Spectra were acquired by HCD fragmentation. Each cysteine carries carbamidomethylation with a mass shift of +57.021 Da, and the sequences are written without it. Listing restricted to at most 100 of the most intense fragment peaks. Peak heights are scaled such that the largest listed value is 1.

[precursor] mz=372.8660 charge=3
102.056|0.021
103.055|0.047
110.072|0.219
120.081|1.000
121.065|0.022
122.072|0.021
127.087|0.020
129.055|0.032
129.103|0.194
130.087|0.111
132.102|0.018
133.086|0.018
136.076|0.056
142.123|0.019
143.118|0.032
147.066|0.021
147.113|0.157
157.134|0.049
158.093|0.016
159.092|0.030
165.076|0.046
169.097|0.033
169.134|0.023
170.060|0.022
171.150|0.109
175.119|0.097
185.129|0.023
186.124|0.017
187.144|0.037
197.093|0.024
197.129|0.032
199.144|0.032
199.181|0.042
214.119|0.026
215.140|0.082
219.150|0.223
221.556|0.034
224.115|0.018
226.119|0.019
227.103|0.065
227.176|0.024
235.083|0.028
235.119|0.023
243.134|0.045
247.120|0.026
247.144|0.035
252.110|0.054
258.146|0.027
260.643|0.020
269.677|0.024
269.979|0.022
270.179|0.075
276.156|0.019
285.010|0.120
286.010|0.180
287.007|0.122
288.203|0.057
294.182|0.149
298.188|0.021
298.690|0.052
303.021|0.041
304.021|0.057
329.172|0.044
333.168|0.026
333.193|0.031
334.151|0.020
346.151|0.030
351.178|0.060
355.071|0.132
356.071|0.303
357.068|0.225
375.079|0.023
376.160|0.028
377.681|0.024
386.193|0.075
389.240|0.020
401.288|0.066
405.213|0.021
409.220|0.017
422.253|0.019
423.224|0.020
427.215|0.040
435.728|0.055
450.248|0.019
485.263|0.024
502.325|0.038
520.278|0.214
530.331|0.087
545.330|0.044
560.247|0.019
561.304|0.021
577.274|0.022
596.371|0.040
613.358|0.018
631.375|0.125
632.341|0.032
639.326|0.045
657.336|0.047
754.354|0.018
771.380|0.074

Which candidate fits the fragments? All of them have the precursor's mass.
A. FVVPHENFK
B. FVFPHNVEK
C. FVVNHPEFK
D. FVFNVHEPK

C.

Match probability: 0.99
Interpreted peaks: immonium E (102.056), immonium H (110.072), immonium F (120.081), y1-H2O (129.103), y1-NH3 (130.087), y1 (147.113), internal-VV-CO (171.150), internal-VN-CO (186.124), internal-VV (199.144), internal-VN (214.119), a2 (219.150), internal-NH-CO (224.115), internal-PE (227.103), internal-HP (235.119), b2 (247.144), internal-NH (252.110), y4^2 (260.643), y2 (294.182), y5^2 (329.172), internal-VNH (351.178), y6-NH3^2 (377.681), y6^2 (386.193), y3-H2O (405.213), y3 (423.224), y7-NH3^2 (427.215), y7^2 (435.728), internal-VVNH (450.248), y8^2 (485.263), y4 (520.278), y5-H2O (639.326), y5 (657.336), y6-NH3 (754.354), y6 (771.380)